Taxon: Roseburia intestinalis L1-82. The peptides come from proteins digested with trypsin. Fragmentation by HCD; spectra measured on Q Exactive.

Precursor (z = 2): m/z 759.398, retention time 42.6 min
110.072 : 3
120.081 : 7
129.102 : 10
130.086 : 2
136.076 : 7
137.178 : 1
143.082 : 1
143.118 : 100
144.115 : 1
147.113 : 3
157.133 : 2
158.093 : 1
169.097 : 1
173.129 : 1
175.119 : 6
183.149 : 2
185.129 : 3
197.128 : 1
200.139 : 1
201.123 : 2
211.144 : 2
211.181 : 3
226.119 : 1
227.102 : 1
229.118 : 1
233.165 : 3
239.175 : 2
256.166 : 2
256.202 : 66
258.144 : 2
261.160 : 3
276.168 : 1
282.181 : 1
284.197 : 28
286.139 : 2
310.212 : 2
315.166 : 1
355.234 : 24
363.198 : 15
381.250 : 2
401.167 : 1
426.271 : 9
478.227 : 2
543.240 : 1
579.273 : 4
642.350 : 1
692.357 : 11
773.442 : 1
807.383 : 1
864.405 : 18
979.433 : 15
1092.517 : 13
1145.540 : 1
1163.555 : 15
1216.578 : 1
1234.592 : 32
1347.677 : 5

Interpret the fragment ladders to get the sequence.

Precursor m/z 759.398 at 2+ works out to 1516.781 Da neutral mass.

y series, C-terminal residue first, counted from water plus a proton (19.018):
y1 175.119: +156.101 = R
y2 276.168: +101.049 = T
y3 363.198: +87.030 = S
y4 478.227: +115.029 = D
y5 579.273: +101.046 = T
y6 692.357: +113.084 = L/I
y7 807.383: +115.026 = D
y8 864.405: +57.022 = G
y9 979.433: +115.028 = D
y10 1092.517: +113.084 = L/I
y11 1163.555: +71.038 = A
y12 1234.592: +71.037 = A
y13 1347.677: +113.085 = L/I
Beyond the last y ion, up to the whole peptide (MH+): 170.11 = L/I with the terminal +57.02

b-ion ladder, read starting at the N-terminus, from a single proton (1.007):
b ion 284.197: +283.190 = a gap (residues unknown)
b ion 355.234: +71.037 = A
b ion 426.271: +71.037 = A

The matched sequence, [Carbamidomethyl]-ILAALDGDITDSTR, has a theoretical mass of 1516.773 Da. Caveat: nothing in these steps tells L from I.

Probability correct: 0.85
Matched peaks:
175.119 → y1
276.168 → y2
363.198 → y3
478.227 → y4
579.273 → y5
692.357 → y6
807.383 → y7
864.405 → y8
979.433 → y9
1092.517 → y10
1163.555 → y11
1234.592 → y12
1347.677 → y13
284.197 → b2
355.234 → b3
426.271 → b4
158.093 → y1-NH3
1145.540 → y11-H2O
1216.578 → y12-H2O
143.118 → a1
256.202 → a2
143.082 → internal AA
157.133 → internal LA-CO
185.129 → internal LA
201.123 → internal LD-CO
229.118 → internal LD
256.166 → internal LAA
286.139 → internal LDG
401.167 → internal LDGD